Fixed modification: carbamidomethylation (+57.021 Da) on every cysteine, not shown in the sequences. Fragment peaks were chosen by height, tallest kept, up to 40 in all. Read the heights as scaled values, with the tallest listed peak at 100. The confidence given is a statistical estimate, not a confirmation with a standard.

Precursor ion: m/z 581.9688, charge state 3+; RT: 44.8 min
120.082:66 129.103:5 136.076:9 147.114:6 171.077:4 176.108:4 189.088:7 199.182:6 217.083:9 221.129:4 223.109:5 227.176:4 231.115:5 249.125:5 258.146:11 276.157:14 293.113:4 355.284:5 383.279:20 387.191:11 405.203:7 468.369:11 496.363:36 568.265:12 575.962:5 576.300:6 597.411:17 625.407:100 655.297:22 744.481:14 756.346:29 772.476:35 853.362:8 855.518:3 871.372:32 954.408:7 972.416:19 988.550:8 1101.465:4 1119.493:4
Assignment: RLLLEFTDTSYEEK - confident, 99%
Explained intensity: 98% | Taxon: Homo sapiens | Order not fixed by the main ion series: R1-L3
Fragment assignments: imm. F 120.082, y1-H2O 129.103, imm. Y 136.076, y1 147.114, internal TS-H2O 171.077, internal TS 189.088, internal LL-CO 199.182, internal TD 217.083, internal FT-CO 221.129, internal LL 227.176, internal FT-H2O 231.115, internal FT 249.125, y2-H2O 258.146, y2 276.157, internal YE 293.113, a3 355.284, b3 383.279, y3-H2O 387.191, y3 405.203, a4 468.369, b4 496.363, y4 568.265, parent-H2O^3 575.962, parent-H2O^3 isotope 576.300, a5 597.411, b5 625.407, y5 655.297, a6 744.481, y6 756.346, b6 772.476, y7-H2O 853.362, b7-H2O 855.518, y7 871.372, y8-H2O 954.408, y8 972.416, b8 988.550, y9 1119.493

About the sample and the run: The sample derives from Homo sapiens. Fragmentation = HCD.